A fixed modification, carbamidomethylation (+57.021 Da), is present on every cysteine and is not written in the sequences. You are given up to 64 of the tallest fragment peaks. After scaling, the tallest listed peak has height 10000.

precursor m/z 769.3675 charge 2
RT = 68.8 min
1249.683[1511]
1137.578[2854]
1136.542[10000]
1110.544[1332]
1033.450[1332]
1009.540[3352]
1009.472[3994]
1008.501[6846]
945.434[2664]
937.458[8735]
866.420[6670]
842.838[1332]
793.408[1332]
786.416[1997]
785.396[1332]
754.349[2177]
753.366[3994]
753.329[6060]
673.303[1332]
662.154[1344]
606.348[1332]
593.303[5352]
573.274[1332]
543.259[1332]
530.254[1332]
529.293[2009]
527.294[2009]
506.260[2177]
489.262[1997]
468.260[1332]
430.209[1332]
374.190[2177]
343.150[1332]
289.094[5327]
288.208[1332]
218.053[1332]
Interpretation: GCALQAAICSPAYR
Probability correct: 99%
Monoisotopic mass: 1536.7177 Da
Mass error: +1.8 ppm
Matched intensity: 51%
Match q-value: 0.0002
Source protein: Heat shock 70 kDa protein 4 (D915_008102, A0A4E0R492)
Residues: 368-381
Neutral mass: 1536.720 Da
Residues the ladder does not order: G1-A3, S10-R14
Fragment ions:
1249.683[1511] [?]
1137.578[2854] [?]
1136.542[10000] [y10]
1110.544[1332] [?]
1033.450[1332] [?]
1009.540[3352] [?]
1009.472[3994] [?]
1008.501[6846] [y9]
945.434[2664] [b9]
937.458[8735] [y8]
866.420[6670] [y7]
842.838[1332] [?]
793.408[1332] [?]
786.416[1997] [?]
785.396[1332] [b8]
754.349[2177] [?]
753.366[3994] [?]
753.329[6060] [y6]
673.303[1332] [?]
662.154[1344] [?]
606.348[1332] [?]
593.303[5352] [y5]
573.274[1332] [?]
543.259[1332] [?]
530.254[1332] [?]
529.293[2009] [?]
527.294[2009] [?]
506.260[2177] [?]
489.262[1997] [?]
468.260[1332] [?]
430.209[1332] [?]
374.190[2177] [?]
343.150[1332] [?]
289.094[5327] [b3]
288.208[1332] [?]
218.053[1332] [?]

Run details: Sample: Fasciola hepatica. Sample conditions: material: extracellular vesicles from excretory-secretory products; time: adult stage, 5 h culture; extract: gravity flow dialysis isolation. Digestion of the proteins employed trypsin.